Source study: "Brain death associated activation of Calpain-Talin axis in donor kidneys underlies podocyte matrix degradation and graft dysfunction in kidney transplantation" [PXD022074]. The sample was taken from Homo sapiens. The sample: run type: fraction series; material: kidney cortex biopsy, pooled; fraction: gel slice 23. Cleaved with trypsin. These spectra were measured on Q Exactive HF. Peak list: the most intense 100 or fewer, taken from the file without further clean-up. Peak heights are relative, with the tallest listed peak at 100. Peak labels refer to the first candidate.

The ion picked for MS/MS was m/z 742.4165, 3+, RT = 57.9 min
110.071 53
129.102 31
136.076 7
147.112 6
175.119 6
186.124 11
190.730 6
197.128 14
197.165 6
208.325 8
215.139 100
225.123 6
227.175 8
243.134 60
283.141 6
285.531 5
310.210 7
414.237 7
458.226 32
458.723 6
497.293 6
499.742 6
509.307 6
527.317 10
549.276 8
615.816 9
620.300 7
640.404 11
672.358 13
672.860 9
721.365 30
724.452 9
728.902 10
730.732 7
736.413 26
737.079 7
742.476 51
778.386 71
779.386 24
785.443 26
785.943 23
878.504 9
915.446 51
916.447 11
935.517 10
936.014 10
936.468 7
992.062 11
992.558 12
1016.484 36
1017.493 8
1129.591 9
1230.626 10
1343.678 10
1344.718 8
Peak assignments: y(1) 175.12 | y(4) 549.28 | y(6) 721.37 | y(7) 778.39 | y(8) 915.45 | y(8)++ 458.23 | y(11) 1230.63 | y(11)++ 615.82 | y(12)++ 672.36 | y(13)++ 728.90 | y(14)++ 785.44 | y(17)++ 935.52 | y(18)++ 992.06 | b(2) 243.13 | y(9)-H2O++ 499.74 | b(2)-H2O 225.12 | a(2) 215.14 | precursor-H2O+++ 736.41 | int. GK 186.12 | int. LI 227.18 | int. IDGK 414.24 | Imm-H 110.07 | y(12)++ isotope 672.86 | y(7) isotope 779.39 | y(14)++ isotope 785.94 | y(8) isotope 916.45 | y(17)++ isotope 936.01 | y(18)++ isotope 992.56
Candidate sequences:
#1 ELIDGKLILTLTHGTAVC[+71.0371]TR (confidence 0.70)
#2 anything else (confidence 0.30)